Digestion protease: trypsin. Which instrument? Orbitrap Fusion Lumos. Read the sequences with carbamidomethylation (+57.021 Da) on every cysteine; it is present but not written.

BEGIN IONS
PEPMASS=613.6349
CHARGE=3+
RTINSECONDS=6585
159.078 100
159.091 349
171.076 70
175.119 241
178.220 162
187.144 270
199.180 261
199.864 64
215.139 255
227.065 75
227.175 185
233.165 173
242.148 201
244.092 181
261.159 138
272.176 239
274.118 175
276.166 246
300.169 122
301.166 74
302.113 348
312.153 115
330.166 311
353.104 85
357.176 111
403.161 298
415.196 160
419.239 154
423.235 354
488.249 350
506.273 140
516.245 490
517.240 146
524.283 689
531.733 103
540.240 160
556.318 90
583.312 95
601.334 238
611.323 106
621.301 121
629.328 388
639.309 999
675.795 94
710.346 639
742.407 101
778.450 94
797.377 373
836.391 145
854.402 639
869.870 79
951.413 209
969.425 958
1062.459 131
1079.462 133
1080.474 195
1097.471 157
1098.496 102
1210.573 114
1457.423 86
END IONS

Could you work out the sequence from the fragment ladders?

Precursor: m/z 613.6349; charge: 3+; neutral mass: 1837.883 Da.

y series, C-terminal residue first, counted from water plus a proton (19.018):
y1 175.119: +156.101 = R
y2 276.166: +101.047 = T
y3 423.235: +147.069 = F
y4 524.283: +101.048 = T
y5 639.309: +115.026 = D
y6 710.346: +71.037 = A
y7 797.377: +87.031 = S
y8 854.402: +57.025 = G
y9 969.425: +115.023 = D
y11 1210.573: +241.148 = tentatively L/I + Q, order unknown
Going from the last y ion to the whole peptide (MH+): 628.32 = unidentified residues

b series, read from the N-terminus, starting from a proton (1.007):
b2 215.139: +214.132 = tentatively L/I + T, order unknown
b3 330.166: +115.027 = D
b4 516.245: +186.079 = W
b5 629.328: +113.083 = L/I
b6 742.407: +113.079 = L/I

Between the cleavages of b 742.407 and y 969.425, by the precursor mass: 128.07 = Q

These singly charged ions give only part of the sequence: <gap 214.132>DWLLQDGSADTFTR. L stands for leucine or isoleucine, which have the same mass.

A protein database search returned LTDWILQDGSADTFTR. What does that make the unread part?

214.132: LT, 214.132 by calculation
The peptide's calculated mass is 1837.885 Da.

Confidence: 0.99
Annotation: {"639.31": "y5", "969.43": "y9", "524.28": "y4", "710.35": "y6", "854.40": "y8", "516.25": "b4", "629.33": "b5", "797.38": "y7", "423.24": "y3", "488.25": "a4", "159.09": "immonium W", "302.11": "int. DW", "330.17": "b3", "403.16": "int. TDW", "187.14": "a2", "199.18": "int. IL-28", "215.14": "b2", "276.17": "y2", "175.12": "y1", "272.18": "int. WI-28", "601.33": "a5", "951.41": "y9-18", "242.15": "int. LQ", "227.18": "int. IL", "244.09": "int. QD", "274.12": "int. DW-28", "415.20": "int. DWI", "540.24": "y10-18^2", "836.39": "y8-18", "506.27": "y4-18", "300.17": "int. WI", "621.30": "y5-18", "312.15": "b3-18", "1210.57": "y11", "357.18": "int. LQD", "611.32": "b5-18", "742.41": "b6", "159.08": "int. SA"}